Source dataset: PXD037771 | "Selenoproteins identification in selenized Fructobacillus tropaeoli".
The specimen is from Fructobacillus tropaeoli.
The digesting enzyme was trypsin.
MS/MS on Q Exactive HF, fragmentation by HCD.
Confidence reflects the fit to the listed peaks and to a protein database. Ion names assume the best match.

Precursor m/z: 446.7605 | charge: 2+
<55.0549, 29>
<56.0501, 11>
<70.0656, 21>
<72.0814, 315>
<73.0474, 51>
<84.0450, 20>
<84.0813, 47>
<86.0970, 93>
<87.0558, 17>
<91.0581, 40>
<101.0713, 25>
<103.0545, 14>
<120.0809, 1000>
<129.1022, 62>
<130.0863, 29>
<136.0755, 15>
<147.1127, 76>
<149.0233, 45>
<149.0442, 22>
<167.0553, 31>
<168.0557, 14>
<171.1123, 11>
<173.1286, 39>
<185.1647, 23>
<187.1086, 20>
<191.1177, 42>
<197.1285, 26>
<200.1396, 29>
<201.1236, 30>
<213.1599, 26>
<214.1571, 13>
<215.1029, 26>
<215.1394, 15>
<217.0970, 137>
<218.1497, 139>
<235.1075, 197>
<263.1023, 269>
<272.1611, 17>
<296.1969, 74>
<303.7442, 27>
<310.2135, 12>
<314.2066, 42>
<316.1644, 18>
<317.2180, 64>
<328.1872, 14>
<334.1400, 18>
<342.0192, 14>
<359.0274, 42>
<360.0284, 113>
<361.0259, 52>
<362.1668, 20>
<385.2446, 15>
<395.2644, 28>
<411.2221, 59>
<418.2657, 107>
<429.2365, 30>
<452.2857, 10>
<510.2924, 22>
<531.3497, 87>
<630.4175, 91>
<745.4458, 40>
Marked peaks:
imm. V 72.08
imm. K-NH3 84.08
imm. L/I 86.10
imm. F 120.08
y1-H2O 129.10
y1-NH3 130.09
y1 147.11
VA internal 171.11
VL-CO internal 185.16
DV-CO internal 187.11
LT-H2O internal 197.13
y2-H2O 200.14
y2-NH3 201.12
VL internal 213.16
DV internal 215.10
LT internal 215.14
y2 218.15
a2 235.11
b2 263.10
TVA internal 272.16
VLT-H2O internal 296.20
VLT internal 314.21
y3 317.22
DVL internal 328.19
b3 362.17
LTVA internal 385.24
y4 418.27
DVLT internal 429.24
y5 531.35
y6 630.42
y7 745.45
Proposed peptides: {"FDVLTVAK": "confident, 99%"}
Chemical formula: C42H69N9O12
Precursor error: -0.1 ppm
Bond coverage: 7 of 7
Observed mass: 891.506 Da
Order not shown by the fragments: none